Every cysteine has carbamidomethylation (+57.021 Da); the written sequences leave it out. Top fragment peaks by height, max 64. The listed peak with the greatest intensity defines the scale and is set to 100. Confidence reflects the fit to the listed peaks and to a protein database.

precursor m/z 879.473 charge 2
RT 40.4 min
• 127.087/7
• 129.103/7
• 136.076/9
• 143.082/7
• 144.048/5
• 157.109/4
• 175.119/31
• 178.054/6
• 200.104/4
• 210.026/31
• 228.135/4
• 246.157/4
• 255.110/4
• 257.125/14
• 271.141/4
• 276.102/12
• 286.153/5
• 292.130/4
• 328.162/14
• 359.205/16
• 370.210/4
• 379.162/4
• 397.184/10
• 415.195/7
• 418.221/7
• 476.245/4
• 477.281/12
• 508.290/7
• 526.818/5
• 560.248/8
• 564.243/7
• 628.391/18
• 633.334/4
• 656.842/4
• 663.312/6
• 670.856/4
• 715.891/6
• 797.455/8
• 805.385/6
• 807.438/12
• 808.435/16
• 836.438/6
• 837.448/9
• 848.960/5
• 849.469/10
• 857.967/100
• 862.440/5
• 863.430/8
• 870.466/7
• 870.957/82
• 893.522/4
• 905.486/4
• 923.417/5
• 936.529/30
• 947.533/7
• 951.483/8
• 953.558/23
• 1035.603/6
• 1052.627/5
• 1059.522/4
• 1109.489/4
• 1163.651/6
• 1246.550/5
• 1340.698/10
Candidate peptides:
1. (carb)-VGGASYQVPVEIRPSR: 90%
Theoretical neutral mass: 1756.9220 Da | Cleavages seen: 10 of 15 | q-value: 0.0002 | Species: Candidatus Nitrospira | Observed mass: 1756.931 Da | Order not shown by the fragments: Y6-Q7, P9-E11, I12-R13, P14-S15
Fragment matches:
mz,ion
136.076,imm Y
143.082,b1
157.109,y1-H2O
175.119,y1
200.104,b2
228.135,QV internal
257.125,b3
292.130,YQ internal
328.162,b4
359.205,y3
379.162,SYQ internal
397.184,b5-H2O
415.195,b5
477.281,y8 2+
526.818,y9 2+
560.248,b6-H2O
628.391,y5
715.891,y12 2+
805.385,b8
808.435,y15 2+
870.466,parent-H2O 2+
870.957,parent-NH3 2+
936.529,y8-NH3
953.558,y8
1035.603,y9-NH3
1052.627,y9
1163.651,y10-NH3

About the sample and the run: Species of origin: Candidatus Nitrospira inopinata. Proteomics of the comammox bacterium Nitrospira inopinata grown on guanidine or ammonium as sole substrate. The design compares protein expression between the two substrate treatments, with replicate cultures. Digestion was done with trypsin. How were the spectra acquired? On Q Exactive HF, using HCD.